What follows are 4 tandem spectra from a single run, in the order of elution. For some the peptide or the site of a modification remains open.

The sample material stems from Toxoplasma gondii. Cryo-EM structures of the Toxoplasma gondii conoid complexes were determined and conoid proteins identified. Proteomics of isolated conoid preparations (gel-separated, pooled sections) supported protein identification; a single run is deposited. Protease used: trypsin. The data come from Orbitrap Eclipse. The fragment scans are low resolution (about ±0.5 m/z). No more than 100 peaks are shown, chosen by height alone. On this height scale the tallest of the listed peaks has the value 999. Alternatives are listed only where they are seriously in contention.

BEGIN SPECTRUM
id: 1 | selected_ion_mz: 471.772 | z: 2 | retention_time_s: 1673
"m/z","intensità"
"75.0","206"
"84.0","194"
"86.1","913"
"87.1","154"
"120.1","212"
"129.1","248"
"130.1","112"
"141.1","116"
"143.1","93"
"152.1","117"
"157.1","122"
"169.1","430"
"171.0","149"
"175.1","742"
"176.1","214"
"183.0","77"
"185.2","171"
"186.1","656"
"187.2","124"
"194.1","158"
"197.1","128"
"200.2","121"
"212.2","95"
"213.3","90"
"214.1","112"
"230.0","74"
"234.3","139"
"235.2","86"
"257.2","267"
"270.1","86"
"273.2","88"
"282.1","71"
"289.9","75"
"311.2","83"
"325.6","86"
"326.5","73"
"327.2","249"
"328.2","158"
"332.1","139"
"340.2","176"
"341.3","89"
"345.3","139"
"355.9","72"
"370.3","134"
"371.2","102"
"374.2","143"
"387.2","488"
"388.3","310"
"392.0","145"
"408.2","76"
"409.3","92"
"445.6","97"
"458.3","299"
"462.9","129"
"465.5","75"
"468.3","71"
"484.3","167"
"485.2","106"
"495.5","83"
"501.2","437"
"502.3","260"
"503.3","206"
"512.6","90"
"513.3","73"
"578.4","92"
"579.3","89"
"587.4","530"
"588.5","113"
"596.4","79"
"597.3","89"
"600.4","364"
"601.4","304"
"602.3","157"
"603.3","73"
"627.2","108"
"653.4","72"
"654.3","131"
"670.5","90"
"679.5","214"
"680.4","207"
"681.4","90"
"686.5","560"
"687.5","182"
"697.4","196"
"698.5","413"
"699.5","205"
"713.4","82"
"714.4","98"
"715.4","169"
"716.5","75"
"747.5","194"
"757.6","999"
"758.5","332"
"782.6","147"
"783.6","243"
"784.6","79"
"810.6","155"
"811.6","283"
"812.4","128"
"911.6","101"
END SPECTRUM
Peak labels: {"175.1": "y1", "345.3": "y3", "458.3": "y4", "587.4": "y5", "686.5": "y6", "757.6": "y7", "186.1": "b2", "257.2": "b3", "169.1": "b2-NH3", "468.3": "b5-NH3", "462.9": "parent-H2O 2+", "86.1": "immonium L/I", "588.5": "y5 isotope", "687.5": "y6 isotope", "758.5": "y7 isotope"}
Top candidate: GQAVELAVR (probable)
Chemical formula: C40H71N13O13
Protein: asparagine--tRNA ligase (TGME49_270510, S8EYC0)

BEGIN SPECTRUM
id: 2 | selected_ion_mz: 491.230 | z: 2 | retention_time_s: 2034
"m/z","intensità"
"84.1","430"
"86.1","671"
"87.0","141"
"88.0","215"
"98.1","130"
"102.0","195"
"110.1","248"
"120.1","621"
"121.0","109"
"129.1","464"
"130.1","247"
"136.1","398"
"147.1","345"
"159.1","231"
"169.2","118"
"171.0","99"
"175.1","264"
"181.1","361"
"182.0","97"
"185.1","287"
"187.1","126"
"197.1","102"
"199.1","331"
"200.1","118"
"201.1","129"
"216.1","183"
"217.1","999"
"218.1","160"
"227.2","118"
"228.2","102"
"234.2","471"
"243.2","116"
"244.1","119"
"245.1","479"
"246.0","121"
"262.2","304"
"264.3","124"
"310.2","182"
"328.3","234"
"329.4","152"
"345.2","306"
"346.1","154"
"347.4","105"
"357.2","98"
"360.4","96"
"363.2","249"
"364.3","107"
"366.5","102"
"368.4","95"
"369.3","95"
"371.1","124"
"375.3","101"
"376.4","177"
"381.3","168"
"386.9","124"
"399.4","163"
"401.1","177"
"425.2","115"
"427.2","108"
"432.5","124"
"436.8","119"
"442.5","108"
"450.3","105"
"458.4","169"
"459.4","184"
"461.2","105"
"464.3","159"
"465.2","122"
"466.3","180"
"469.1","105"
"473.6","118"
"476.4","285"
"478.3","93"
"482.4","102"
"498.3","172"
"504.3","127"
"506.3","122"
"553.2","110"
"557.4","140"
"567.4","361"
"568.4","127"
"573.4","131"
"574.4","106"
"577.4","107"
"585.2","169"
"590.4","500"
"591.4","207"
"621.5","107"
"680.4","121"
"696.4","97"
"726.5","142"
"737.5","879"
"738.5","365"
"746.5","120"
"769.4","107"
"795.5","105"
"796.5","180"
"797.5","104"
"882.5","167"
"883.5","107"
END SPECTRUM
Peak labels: {"147.1": "y1", "234.2": "y2", "363.2": "y3", "476.4": "y4", "590.4": "y5", "737.5": "y6", "245.1": "b2", "506.3": "b4", "129.1": "y1-H2O", "227.2": "b2-H2O", "217.1": "a2", "482.4": "parent-H2O 2+", "86.1": "immonium L/I", "120.1": "immonium F", "591.4": "y5 isotope", "738.5": "y6 isotope"}
Top candidate: DEFNLESK (confident)
Chemical formula: C42H64N10O17

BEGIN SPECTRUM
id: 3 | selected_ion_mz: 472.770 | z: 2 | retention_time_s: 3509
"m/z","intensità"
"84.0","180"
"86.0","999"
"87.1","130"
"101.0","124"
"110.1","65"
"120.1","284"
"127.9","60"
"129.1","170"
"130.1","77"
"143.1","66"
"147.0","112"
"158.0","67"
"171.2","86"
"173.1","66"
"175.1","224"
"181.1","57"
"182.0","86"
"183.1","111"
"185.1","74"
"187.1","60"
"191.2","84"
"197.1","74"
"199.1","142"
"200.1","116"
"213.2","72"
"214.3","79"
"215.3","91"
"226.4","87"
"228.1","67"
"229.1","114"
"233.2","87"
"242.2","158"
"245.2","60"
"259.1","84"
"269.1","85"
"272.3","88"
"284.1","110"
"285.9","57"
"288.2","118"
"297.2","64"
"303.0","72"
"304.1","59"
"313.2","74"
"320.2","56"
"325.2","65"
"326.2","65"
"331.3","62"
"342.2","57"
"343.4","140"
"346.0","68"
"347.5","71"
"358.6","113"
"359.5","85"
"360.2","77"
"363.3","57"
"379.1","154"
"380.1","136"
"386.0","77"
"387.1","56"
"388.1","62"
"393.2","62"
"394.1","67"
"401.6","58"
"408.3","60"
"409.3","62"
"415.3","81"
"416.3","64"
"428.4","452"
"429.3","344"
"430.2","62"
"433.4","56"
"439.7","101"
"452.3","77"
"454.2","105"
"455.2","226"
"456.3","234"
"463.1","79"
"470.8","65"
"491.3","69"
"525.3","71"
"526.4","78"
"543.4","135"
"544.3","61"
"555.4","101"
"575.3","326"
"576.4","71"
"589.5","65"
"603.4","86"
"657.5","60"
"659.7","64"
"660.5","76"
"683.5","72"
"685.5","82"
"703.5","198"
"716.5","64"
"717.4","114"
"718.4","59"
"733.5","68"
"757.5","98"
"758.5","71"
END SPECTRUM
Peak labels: -
Top candidate: not identified

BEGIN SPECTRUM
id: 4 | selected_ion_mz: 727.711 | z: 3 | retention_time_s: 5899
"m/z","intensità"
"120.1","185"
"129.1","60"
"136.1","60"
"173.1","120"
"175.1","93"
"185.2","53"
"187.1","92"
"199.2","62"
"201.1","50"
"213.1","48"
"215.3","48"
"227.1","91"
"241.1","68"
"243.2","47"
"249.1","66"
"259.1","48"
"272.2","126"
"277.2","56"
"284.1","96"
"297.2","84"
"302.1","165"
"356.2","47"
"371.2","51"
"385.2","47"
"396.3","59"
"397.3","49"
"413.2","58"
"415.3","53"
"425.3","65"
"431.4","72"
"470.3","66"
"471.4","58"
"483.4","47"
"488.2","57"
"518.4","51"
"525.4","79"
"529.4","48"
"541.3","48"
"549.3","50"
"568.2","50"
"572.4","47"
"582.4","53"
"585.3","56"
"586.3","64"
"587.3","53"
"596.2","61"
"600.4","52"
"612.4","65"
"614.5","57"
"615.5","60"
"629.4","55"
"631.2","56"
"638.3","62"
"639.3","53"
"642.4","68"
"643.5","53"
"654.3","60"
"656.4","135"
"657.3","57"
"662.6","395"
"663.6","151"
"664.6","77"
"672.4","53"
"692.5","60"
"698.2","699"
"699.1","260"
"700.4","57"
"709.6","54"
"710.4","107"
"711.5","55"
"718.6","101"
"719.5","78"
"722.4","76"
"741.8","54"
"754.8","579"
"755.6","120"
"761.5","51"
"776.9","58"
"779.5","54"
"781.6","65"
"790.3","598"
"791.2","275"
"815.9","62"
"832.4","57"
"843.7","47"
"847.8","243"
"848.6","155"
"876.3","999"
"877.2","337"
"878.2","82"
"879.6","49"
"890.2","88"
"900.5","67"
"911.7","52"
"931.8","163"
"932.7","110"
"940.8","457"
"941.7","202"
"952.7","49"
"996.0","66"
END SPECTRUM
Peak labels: {"175.1": "y1", "586.3": "y5", "662.6": "y12 2+", "698.2": "y13 2+", "754.8": "y14 2+", "790.3": "y15 2+", "847.8": "y16 2+", "876.3": "y17 2+", "940.8": "y18 2+", "173.1": "b2", "302.1": "b3", "488.2": "b5", "284.1": "b3-H2O", "656.4": "b7-H2O", "657.3": "b7-H2O isotope"}
Top candidate: DGEEGDALAPEVVALEAALRR (confident)
Chemical formula: C92H153N27O34
Protein: Transcription factor/nuclear export subunit 2 (TGME49_270930, S8F4P7)